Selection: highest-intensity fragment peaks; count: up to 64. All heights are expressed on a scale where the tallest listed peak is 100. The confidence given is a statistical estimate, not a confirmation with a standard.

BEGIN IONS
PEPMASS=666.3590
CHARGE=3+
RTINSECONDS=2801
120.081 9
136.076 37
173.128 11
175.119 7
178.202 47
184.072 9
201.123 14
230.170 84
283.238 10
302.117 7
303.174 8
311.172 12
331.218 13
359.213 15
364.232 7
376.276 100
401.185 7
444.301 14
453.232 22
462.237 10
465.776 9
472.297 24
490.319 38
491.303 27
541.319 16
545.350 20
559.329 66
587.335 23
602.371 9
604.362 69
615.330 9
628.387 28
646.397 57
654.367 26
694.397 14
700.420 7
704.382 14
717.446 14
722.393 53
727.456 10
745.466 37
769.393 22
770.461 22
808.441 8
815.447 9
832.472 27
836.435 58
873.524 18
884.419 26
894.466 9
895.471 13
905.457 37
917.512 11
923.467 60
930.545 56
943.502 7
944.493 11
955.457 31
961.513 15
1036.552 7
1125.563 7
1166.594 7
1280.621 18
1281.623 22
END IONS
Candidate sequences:
1) (+229.16)-ELSYNSLEDLNNK(+229.16) 99%
Modified residues: a TMT 6/10/11-plex tag on the N-terminus and a TMT 6/10/11-plex tag on K13 | Elemental formula: C81[13C]8H143N19[15N]2O30 | Monoisotopic mass: 1996.0519 Da | Matched intensity: 61% | Bond coverage: 12 of 12 | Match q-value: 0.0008 | Measured neutral mass: 1996.055 Da | Order not fixed by the main ion series: none
Annotation: 376.276 = y1, 490.319 = y2, 604.362 = y3, 717.446 = y4, 832.472 = y5, 961.513 = y6, 359.213 = b1, 472.297 = b2, 559.329 = b3, 722.393 = b4, 836.435 = b5, 923.467 = b6, 1036.552 = b7, 1280.621 = b9, 587.335 = y3-17, 700.420 = y4-17, 815.447 = y5-17, 943.502 = y6-18, 944.493 = y6-17, 541.319 = b3-18, 704.382 = b4-18, 905.457 = b6-18, 331.218 = a1, 444.301 = a2, 694.397 = a4, 808.441 = a5, 895.471 = a6, 173.128 = internal LS-28, 201.123 = internal LS, 136.076 = immonium Y, 230.170 = intact tag, 1281.623 = b9 isotope

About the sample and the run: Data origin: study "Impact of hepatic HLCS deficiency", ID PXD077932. The sample is from Mus musculus. Sample details: run type: fraction series; material: liver; genotype: Hlcs floxed; time: 24 h fasted; tmt mix: eGFP-injected control and iCre-injected Hlcs liver knockout; fraction: 1. Proteins were digested with trypsin. Instrument used: Orbitrap Fusion Lumos. Fragmentation used: HCD.